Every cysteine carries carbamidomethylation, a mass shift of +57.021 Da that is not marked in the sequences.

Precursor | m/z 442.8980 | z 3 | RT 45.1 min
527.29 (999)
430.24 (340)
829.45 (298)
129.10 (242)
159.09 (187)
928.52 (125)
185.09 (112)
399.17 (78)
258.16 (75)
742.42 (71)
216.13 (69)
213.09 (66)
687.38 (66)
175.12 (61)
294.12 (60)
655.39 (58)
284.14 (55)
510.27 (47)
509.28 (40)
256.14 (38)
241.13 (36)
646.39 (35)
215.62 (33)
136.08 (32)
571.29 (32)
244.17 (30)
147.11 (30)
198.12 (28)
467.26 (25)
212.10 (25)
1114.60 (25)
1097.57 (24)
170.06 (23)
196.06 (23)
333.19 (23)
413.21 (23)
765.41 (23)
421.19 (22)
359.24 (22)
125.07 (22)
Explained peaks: 159.09 W immonium, 175.12 y1, 185.09 a2, 198.12 internal SK-18, 213.09 b2, 215.62 y4(2+), 216.13 internal SK, 256.14 internal PW-28, 284.14 internal PW, 333.19 y3, 399.17 b3, 413.21 y4-17, 430.24 y4, 509.28 y5-18, 510.27 y5-17, 527.29 y5, 655.39 y6, 742.42 y7, 829.45 y8, 928.52 y9, 1097.57 y10-17, 1114.60 y10
Ranking:
- DPWVSSKPPASR: 0.99
PTMs: none; Formula: C59H91N17O18; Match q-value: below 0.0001; Source protein: Protein kinase domain-containing protein (g.11557, A0A1B6ERU0); Residues the ladder does not order: D1-P2, A10-S11

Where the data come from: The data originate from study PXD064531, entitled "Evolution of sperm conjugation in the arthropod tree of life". Spermatostyles microdissected from seminal vesicles, sperm removed, solubilised in Laemmli buffer, separated by SDS-PAGE into 4 slices, in-gel trypsin digestion; nanoLC C18 90 min gradient on Orbitrap Fusion Lumos, data-dependent top-20 CID MS/MS. Sample details: organism: Cuerna striata; material: spermatostyles (pooled from several males); extract: SDS-PAGE gel slice, in-gel tryptic digest; fraction: gel slice 4. Proteins were proteolysed with trypsin. The experiment used Orbitrap Fusion Lumos as its mass spectrometer.